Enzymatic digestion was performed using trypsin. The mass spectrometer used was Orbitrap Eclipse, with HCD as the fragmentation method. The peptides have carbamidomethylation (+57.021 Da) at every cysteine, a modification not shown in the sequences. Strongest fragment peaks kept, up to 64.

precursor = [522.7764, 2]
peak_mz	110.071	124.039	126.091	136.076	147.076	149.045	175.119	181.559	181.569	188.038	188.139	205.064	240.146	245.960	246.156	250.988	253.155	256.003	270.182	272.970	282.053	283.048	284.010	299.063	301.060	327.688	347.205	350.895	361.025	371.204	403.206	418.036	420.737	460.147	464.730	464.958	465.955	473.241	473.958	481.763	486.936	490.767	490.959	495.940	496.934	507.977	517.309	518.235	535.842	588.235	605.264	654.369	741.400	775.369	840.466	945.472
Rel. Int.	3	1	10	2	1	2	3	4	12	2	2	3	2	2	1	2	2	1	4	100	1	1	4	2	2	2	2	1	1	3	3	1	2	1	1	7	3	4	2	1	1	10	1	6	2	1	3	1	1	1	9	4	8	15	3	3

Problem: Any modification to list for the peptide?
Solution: Yes, specifically acetylation on K2 and acetylation on K3.

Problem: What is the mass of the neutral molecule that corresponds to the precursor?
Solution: 1043.538 Da, where the mass equals 2 times (m/z − 1.00728).

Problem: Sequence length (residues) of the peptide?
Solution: 8 residues.

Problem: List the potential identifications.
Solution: VK[Acetyl]K[Acetyl]SDNNR 90%

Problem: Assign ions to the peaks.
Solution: 126.091 Imm-K(ac)-NH3, 175.119 y1, 253.155 b2-NH3, 270.182 b2, 403.206 y3, 464.730 y7-NH3^2+, 473.241 y7^2+, 518.235 y4, 588.235 y5-NH3, 605.264 y5, 775.369 y6, 945.472 y7

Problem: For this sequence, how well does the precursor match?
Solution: By calculation the m/z is 522.7753, which means an error of +2.2 ppm.